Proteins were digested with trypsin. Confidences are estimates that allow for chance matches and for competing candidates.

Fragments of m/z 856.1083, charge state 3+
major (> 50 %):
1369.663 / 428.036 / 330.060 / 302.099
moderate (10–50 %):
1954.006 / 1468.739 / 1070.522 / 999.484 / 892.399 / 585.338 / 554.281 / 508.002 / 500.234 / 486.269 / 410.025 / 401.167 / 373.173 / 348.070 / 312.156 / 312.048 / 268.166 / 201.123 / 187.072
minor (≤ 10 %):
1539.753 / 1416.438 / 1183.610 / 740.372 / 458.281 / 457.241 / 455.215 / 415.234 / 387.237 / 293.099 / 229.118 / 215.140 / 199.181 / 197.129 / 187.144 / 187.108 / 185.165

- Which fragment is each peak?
  554.281 is y5 | 740.372 is y7 +SV | 999.484 is y9 +C[Carbamidomethyl]V | 1070.522 is y10 +A | 1183.610 is y11 +I | 1369.663 is y13 +GE | 1468.739 is y14 +V | 1539.753 is y15 +A | 1954.006 is y19 | 187.072 is b2 +GE | 302.099 is b3 +D | 401.167 is b4 +V | 500.234 is b5 +V | 373.173 is a4 | 268.166 is IPG internal | 415.234 is PGLF internal | 486.269 is PGLFA internal | 585.338 is PGLFAV internal

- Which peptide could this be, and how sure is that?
  GEDVVIPGLFAVGEIAC[Carbamidomethyl]VSVHGANR
Est. probability: 99%
Other contenders: nothing close

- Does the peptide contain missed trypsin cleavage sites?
  None present.